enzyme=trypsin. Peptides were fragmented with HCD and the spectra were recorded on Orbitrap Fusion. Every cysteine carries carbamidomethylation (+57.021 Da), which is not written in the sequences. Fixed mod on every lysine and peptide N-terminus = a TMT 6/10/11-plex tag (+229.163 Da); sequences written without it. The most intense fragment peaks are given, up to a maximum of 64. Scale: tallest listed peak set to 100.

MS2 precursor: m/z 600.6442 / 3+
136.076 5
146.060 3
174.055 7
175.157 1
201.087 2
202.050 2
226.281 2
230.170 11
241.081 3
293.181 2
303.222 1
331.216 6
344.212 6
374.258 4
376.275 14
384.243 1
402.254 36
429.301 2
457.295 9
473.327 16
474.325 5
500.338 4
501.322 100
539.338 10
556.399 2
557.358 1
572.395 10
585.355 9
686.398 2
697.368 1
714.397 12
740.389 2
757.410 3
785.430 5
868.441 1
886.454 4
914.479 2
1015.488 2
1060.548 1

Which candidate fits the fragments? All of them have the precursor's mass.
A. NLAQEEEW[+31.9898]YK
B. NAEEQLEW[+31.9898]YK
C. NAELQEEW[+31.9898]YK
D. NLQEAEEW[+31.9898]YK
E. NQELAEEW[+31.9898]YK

D fits best.

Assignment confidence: 90%
Fragment annotation: Y immonium = 136.076, tag ion = 230.170, b1 = 344.212, y1 = 376.275, a2 = 429.301, b2 = 457.295, y2 = 539.338, a3 = 557.358, b3 = 585.355, a4 = 686.398, b4-NH3 = 697.368, b4 = 714.397, y3 = 757.410, b5 = 785.430, y4-H2O = 868.441, y4 = 886.454, b6 = 914.479, y5 = 1015.488